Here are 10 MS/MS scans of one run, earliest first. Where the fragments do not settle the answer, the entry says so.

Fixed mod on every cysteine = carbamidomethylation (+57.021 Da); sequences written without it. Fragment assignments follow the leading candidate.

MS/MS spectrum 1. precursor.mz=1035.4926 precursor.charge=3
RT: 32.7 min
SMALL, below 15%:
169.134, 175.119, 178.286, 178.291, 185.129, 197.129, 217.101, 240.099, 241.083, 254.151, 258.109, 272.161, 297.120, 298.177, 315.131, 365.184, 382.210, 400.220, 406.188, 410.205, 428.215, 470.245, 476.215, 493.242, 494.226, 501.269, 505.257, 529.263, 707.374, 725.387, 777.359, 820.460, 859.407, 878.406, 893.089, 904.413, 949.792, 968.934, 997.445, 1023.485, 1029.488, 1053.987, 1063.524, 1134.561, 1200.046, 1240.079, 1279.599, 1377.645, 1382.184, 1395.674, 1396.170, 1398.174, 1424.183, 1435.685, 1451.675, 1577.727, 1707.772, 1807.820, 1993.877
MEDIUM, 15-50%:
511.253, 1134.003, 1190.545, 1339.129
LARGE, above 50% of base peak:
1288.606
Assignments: 1288.606 = y23²⁺, 1339.129 = y24²⁺, 511.253 = b5-H2O, 1190.545 = y21²⁺, 1134.003 = y20²⁺, 1424.183 = y26²⁺, 997.445 = y18²⁺, 297.120 = b3-H2O, 529.263 = b5, 1053.987 = y19²⁺, 1029.488 = precursor-H2O³⁺, 258.109 = b2, 878.406 = y7, 315.131 = b3, 240.099 = b2-H2O, 410.205 = b4-H2O, 428.215 = b4, 1993.877 = y18, 904.413 = y16²⁺, 400.220 = a4, 1396.170 = y25²⁺ isotope, 272.161 = int(GLT), 1279.599 = y23-H2O²⁺, 197.129 = int(PV), 1063.524 = y9, 1377.645 = y12, 169.134 = int(PV-CO), 175.119 = y1, 1577.727 = y14, 406.188 = y3, 820.460 = b8-H2O, 254.151 = int(GLT-H2O), 1807.820 = y16, 1240.079 = y22²⁺, 968.934 = y17²⁺, 1134.561 = y10, 777.359 = y6, 501.269 = a5, 949.792 = y26³⁺, 505.257 = y4, 1395.674 = y25²⁺, 470.245 = int(PVLC), 707.374 = b7-H2O, 298.177 = int(TPV), 241.083 = b2-NH3, 725.387 = b7
Best hit: EQGLTPVLCIGETEAENEAGKTE[Methyl]EVCAR
Certainty: 45%
Competing matches: EQGLTPVLCIGETEAENEAGKTEE[Methyl]VCAR (confidence 45%)

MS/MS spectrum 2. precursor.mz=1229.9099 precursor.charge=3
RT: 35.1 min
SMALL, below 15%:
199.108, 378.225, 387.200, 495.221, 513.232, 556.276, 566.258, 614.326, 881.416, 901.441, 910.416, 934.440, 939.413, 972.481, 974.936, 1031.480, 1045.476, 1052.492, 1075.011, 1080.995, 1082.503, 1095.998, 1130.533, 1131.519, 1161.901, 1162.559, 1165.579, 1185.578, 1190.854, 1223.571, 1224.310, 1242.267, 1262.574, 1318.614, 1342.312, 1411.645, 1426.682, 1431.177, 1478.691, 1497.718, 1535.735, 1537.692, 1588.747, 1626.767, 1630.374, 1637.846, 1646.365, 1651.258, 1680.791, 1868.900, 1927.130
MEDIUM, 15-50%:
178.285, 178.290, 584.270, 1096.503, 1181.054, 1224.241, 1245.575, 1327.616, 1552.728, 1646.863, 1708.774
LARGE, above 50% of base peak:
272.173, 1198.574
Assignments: 272.173 = y2, 1198.574 = y11, 1708.774 = b31²⁺, 1245.575 = b22²⁺, 1327.616 = y12, 584.270 = b6, 1181.054 = b21²⁺, 1224.241 = precursor-NH3³⁺, 1552.728 = y27²⁺, 1096.503 = b19²⁺ isotope, 1426.682 = y13, 1131.519 = b20²⁺, 974.936 = b17²⁺, 1031.480 = b18²⁺, 1411.645 = b13, 513.232 = b5, 1095.998 = b19²⁺, 1626.767 = y15, 910.416 = b16²⁺, 1497.718 = y14, 566.258 = b6-H2O, 1431.177 = y25-NH3²⁺, 972.481 = y9, 901.441 = y8, 1651.258 = b30²⁺, 1680.791 = y30²⁺, 1052.492 = b10, 387.200 = y3, 495.221 = b5-H2O, 556.276 = a6, 1075.011 = y19²⁺, 1318.614 = y23²⁺, 614.326 = y5, 1165.579 = b11, 1868.900 = y17, 1537.692 = b28²⁺, 1130.533 = y20-NH3²⁺, 199.108 = b2, 939.413 = b9
Best hit: TPEGQAPEEIIMDQHE[Methyl]EIEAVEPEASAEQVDPR
Certainty: 80%
Competing matches: TPEGQAPEEIIMDQHEE[Methyl]IEAVEPEASAEQVDPR (confidence 5%)

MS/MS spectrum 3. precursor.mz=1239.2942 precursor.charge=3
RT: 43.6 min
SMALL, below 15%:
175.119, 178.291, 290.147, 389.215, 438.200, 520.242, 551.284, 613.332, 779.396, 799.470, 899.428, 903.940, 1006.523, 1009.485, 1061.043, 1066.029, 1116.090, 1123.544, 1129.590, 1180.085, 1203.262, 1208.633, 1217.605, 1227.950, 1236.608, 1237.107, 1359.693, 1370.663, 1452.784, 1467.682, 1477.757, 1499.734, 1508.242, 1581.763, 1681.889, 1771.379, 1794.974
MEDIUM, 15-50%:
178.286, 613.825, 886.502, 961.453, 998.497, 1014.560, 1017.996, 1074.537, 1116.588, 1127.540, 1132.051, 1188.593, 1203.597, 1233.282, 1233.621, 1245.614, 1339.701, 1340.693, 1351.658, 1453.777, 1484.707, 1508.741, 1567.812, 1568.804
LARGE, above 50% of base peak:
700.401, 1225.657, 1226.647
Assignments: 1226.647 = y11, 700.401 = y6, 1116.588 = y20²⁺, 1245.614 = b22²⁺, 1484.707 = b13, 1233.621 = precursor-NH3³⁺, 1132.051 = b20²⁺, 1014.560 = y9, 1340.693 = y12, 1188.593 = b21²⁺, 1568.804 = y14, 1017.996 = b18²⁺, 1074.537 = b19²⁺, 886.502 = y8, 1453.777 = y13, 1508.741 = b27²⁺, 1127.540 = b10, 613.825 = y11²⁺, 1351.658 = b24²⁺, 961.453 = b17²⁺, 998.497 = b9, 1233.282 = precursor-H2O³⁺, 1129.590 = y10, 899.428 = b8, 1370.663 = b12, 175.119 = y1, 438.200 = int(PPQD), 1237.107 = b22-NH3²⁺, 799.470 = y7, 1681.889 = y15, 1499.734 = b27-H2O²⁺, 1009.485 = b18-NH3²⁺, 1794.974 = y16, 290.147 = y2, 1180.085 = b21-NH3²⁺, 1123.544 = b20-NH3²⁺, 1208.633 = y11-H2O, 389.215 = y3, 903.940 = b16²⁺, 1467.682 = b13-NH3, 1477.757 = y26²⁺, 1359.693 = y24²⁺, 551.284 = int(PPQDL), 1581.763 = b14, 1771.379 = b32²⁺, 520.242 = b5, 1066.029 = b19-NH3²⁺, 1236.608 = b22-H2O²⁺
Best hit: GVSFEIEHVEKDNPPQDLIDLNPN[Deamidated]QSVPTLVDR
Certainty: 98%

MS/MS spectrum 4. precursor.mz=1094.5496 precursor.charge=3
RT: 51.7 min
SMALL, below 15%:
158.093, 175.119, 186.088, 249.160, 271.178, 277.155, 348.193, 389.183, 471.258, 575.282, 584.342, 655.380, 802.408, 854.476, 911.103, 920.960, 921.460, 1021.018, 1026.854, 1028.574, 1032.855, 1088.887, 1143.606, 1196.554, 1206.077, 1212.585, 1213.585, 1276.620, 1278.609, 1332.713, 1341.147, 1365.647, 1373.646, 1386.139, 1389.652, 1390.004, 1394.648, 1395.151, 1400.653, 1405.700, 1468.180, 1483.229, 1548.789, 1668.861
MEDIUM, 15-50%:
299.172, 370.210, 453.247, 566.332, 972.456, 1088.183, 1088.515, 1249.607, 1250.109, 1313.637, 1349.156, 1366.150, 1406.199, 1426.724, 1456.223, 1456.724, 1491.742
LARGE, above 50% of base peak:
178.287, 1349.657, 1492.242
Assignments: 1349.657 = y25²⁺ isotope, 1492.242 = y28²⁺ isotope, 1349.156 = y25²⁺, 1456.724 = y27²⁺ isotope, 299.172 = b3, 1250.109 = y23²⁺ isotope, 1406.199 = y26²⁺ isotope, 1456.223 = y27²⁺, 1426.724 = y13, 1313.637 = y24²⁺, 1491.742 = y28²⁺, 566.332 = b6-H2O, 1249.607 = y23²⁺, 453.247 = b5-H2O, 370.210 = b4, 1405.700 = y26²⁺, 921.460 = y17²⁺ isotope, 584.342 = b6, 471.258 = b5, 186.088 = b2, 1143.606 = y10, 802.408 = y7, 158.093 = a2, 1483.229 = y28-NH3²⁺, 854.476 = b9, 1028.574 = y9, 1668.861 = y15, 920.960 = y17²⁺, 271.178 = a3, 655.380 = b7, 1021.018 = y19²⁺, 575.282 = y5, 175.119 = y1
Best hit: NALATIAQAQEESLGDNKPADDLLNLEGVDR via the M+1 peak
Certainty: 90%

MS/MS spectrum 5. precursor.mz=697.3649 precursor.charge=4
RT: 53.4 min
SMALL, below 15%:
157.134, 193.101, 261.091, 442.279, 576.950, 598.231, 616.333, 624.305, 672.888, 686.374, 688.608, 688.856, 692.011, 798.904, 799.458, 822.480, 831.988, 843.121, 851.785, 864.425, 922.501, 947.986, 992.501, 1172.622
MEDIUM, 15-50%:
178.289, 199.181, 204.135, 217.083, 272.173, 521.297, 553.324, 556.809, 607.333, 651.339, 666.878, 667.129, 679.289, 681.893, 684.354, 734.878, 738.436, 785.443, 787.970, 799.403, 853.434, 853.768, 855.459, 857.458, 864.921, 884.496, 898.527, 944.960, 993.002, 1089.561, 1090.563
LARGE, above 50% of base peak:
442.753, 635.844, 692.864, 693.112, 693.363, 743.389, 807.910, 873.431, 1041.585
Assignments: 743.389 = y13²⁺, 693.363 = precursor-NH3⁴⁺ isotope, 692.864 = y12²⁺, 693.112 = precursor-NH3⁴⁺, 442.753 = y7²⁺, 635.844 = y11²⁺, 807.910 = y14²⁺, 873.431 = y15²⁺, 1041.585 = b9, 785.443 = b7, 898.527 = b8, 799.403 = y14-NH3²⁺, 884.496 = y7, 556.809 = y9²⁺, 864.921 = y15-NH3²⁺, 993.002 = y17-H2O²⁺ isotope, 521.297 = b9²⁺, 217.083 = b2, 734.878 = y13-NH3²⁺, 944.960 = y16²⁺, 651.339 = b11²⁺, 857.458 = y22³⁺, 684.354 = y12-NH3²⁺, 607.333 = y10²⁺, 798.904 = y14-H2O²⁺, 686.374 = b6, 1172.622 = b10, 864.425 = y15-H2O²⁺, 261.091 = int(ME), 992.501 = y17-H2O²⁺
Best hit: TDLDKLVIE[Methyl]METNGTIDPE[Methyl]EAIRR
Certainty: 35%
Competing matches: TDLDKLVIE[Methyl]METNGTIDPEE[Methyl]AIRR (confidence 35%); TDLDKLVIE[Methyl]METNGTIDPEEAIR[Methyl]R (confidence 15%)

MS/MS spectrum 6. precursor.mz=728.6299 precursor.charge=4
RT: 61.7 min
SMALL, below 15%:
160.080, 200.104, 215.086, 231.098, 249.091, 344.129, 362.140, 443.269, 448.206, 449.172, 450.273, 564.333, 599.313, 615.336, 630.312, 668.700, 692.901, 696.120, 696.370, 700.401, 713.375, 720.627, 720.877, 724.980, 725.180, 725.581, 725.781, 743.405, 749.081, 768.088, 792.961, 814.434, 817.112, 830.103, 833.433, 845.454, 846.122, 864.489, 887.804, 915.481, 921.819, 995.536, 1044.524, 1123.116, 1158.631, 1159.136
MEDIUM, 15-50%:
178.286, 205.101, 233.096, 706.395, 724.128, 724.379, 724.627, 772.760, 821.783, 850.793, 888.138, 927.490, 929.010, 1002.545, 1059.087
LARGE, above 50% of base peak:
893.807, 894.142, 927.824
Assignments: 894.142 = y23³⁺ isotope, 927.824 = y24³⁺ isotope, 893.807 = y23³⁺, 850.793 = y22³⁺, 724.627 = precursor-NH3⁴⁺ isotope, 772.760 = y20³⁺, 1002.545 = y17²⁺, 724.379 = precursor-NH3⁴⁺, 927.490 = y24³⁺, 233.096 = b2, 1059.087 = y18²⁺, 821.783 = y21³⁺, 205.101 = a2, 929.010 = y16²⁺, 724.128 = precursor-H2O⁴⁺, 706.395 = y18³⁺, 749.081 = y19³⁺, 668.700 = y17³⁺, 864.489 = y15²⁺, 344.129 = b3-H2O, 1123.116 = y19²⁺, 215.086 = b2-H2O, 443.269 = y8²⁺, 792.961 = y14²⁺, 1159.136 = y20²⁺ isotope, 362.140 = b3, 692.901 = y12²⁺, 1158.631 = y20²⁺, 449.172 = b4, 564.333 = y10²⁺, 200.104 = int(AQ), 231.098 = int(TE)
Best hit: MTESFAQLFEE[Methyl]SLKEIETRPGSIVR
Certainty: 80%
Competing matches: MTESFAQLFE[Methyl]ESLKEIETRPGSIVR (confidence 5%)

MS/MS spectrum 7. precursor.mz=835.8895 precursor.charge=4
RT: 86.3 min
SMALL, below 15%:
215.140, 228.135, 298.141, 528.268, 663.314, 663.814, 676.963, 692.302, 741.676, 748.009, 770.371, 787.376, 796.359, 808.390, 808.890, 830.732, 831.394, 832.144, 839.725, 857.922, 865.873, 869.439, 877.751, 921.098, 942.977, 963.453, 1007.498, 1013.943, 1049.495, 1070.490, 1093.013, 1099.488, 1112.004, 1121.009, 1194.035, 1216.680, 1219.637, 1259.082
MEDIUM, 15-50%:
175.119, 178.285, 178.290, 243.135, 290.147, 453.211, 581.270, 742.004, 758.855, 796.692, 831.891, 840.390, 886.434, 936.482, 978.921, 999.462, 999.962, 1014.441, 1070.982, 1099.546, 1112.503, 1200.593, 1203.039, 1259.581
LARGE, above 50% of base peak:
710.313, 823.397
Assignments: 823.397 = y6, 710.313 = y5, 936.482 = y7, 581.270 = y4, 999.962 = y16²⁺ isotope, 1099.546 = y8, 453.211 = y3, 1200.593 = y9, 999.462 = y16²⁺, 175.119 = y1, 290.147 = y2, 243.135 = b2, 770.371 = b7, 869.439 = b8, 215.140 = a2, 831.394 = precursor-H2O⁴⁺, 298.141 = int(PEA), 528.268 = b5, 228.135 = int(IN), 692.302 = y5-H2O
Best hit: IEDGINQVQCSVAEYPEAITYLLEQYDR + an aluminium ion in place of three protons (+23.958 Da) (site open)
Certainty: 90%

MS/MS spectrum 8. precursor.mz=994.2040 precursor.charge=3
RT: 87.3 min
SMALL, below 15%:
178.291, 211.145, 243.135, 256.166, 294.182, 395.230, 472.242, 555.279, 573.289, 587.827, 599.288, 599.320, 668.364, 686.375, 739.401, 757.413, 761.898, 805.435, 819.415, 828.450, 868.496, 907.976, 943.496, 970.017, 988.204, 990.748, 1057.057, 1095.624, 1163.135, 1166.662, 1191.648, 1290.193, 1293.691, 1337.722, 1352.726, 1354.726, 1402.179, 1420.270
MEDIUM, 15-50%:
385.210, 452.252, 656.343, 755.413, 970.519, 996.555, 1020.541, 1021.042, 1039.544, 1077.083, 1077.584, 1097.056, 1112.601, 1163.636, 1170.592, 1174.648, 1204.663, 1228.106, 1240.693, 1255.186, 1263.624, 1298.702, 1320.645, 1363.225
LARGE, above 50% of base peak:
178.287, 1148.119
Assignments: no ion series assigned
Best hit: no reliable match

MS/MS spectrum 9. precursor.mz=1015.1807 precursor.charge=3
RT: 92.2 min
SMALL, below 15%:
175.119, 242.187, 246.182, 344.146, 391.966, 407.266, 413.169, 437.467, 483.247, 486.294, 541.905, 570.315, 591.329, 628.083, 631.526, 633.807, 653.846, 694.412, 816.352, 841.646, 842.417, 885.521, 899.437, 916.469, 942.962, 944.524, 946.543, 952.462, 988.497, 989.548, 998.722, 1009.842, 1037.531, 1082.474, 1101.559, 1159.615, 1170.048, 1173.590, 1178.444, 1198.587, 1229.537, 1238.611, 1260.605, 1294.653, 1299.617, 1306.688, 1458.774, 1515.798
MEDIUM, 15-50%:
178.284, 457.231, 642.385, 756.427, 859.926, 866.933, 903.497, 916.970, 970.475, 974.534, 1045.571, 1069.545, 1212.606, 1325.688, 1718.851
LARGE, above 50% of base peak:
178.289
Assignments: 859.926 = y16²⁺, 903.497 = y8, 974.534 = y9, 1212.606 = b11, 970.475 = b9, 1069.545 = b10, 756.427 = y7, 642.385 = y6, 916.970 = y17²⁺ isotope, 1325.688 = b12, 457.231 = b4, 1045.571 = y10, 1718.851 = y16, 344.146 = b3, 916.469 = y17²⁺, 842.417 = b7, 1159.615 = y11, 246.182 = y2, 1306.688 = y12, 1101.559 = y21²⁺, 1037.531 = y19²⁺, 570.315 = b5, 653.846 = y12²⁺, 952.462 = b9-H2O, 899.437 = b8, 413.169 = int(PEGE), 483.247 = int(E[Methyl]LPE)
Best hit: DDLLLE[Methyl]EGAVE[Methyl]LPEGEFNAAFNPEAVVK
Certainty: 45%
Competing matches: DDLLLEE[Methyl]GAVE[Methyl]LPEGEFNAAFNPEAVVK (confidence 45%)

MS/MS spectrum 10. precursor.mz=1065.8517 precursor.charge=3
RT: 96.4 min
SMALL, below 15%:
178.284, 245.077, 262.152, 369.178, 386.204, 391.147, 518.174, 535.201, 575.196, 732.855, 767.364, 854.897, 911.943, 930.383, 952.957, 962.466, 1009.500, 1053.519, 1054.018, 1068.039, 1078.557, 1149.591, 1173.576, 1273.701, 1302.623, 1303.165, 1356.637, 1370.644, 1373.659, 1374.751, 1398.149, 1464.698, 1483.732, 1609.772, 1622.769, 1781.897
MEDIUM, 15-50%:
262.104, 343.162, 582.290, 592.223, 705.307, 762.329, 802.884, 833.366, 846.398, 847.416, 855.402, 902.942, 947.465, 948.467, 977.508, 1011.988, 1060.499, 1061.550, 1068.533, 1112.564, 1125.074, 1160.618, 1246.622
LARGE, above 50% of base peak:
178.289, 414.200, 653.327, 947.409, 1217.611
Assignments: no ion series assigned
Best hit: unidentified

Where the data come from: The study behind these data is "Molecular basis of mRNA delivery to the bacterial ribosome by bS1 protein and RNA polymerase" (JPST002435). This one is from Escherichia coli. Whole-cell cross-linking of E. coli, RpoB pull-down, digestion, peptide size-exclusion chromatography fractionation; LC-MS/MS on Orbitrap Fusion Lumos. Peptides were generated by digestion with trypsin. Instrument: Orbitrap Fusion Lumos, HCD.